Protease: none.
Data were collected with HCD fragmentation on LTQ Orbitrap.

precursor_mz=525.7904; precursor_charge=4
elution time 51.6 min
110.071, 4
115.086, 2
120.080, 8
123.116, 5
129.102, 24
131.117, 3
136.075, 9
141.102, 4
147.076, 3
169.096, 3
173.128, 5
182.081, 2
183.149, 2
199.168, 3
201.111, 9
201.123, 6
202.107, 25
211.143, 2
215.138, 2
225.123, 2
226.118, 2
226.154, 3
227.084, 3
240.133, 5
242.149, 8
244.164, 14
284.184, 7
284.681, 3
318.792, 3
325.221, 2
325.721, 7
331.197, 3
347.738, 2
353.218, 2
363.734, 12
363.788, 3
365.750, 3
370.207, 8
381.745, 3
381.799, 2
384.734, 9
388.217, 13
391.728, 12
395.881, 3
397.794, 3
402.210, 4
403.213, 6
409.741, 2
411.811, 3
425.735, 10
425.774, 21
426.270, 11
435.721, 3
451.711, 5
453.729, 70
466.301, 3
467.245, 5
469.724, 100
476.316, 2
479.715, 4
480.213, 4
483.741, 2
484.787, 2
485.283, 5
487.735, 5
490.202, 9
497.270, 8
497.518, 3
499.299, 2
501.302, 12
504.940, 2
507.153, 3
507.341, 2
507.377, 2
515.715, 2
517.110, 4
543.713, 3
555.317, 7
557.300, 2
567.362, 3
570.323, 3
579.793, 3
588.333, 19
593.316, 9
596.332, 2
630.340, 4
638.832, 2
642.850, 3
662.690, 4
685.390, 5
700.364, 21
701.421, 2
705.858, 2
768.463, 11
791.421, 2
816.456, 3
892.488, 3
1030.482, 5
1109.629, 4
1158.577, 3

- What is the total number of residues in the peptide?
  Residue count: 19.

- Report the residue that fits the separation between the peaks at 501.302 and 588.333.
  Taking the difference yields 87.031, in agreement with serine (S), residue mass 87.032.

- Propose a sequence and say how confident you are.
  IQKPKISM[+15.9949]QDVDLSLGSPK
Est. probability: 0.99

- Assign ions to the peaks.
  - 129.102: y1-H2O
- 225.123: b2-NH3
- 226.154: y2-H2O
- 242.149: b2
- 244.164: y2
- 331.197: y3
- 353.218: b3-NH3
- 370.207: y4-H2O
- 388.217: y4
- 395.881: b10+++
- 467.245: b12+++
- 497.518: y18++++
- 501.302: y5
- 504.940: b13+++
- 570.323: y6-H2O
- 588.333: y6
- 593.316: b10++
- 642.850: b11++
- 700.364: b12++
- 701.421: y7
- 791.421: b14-H2O++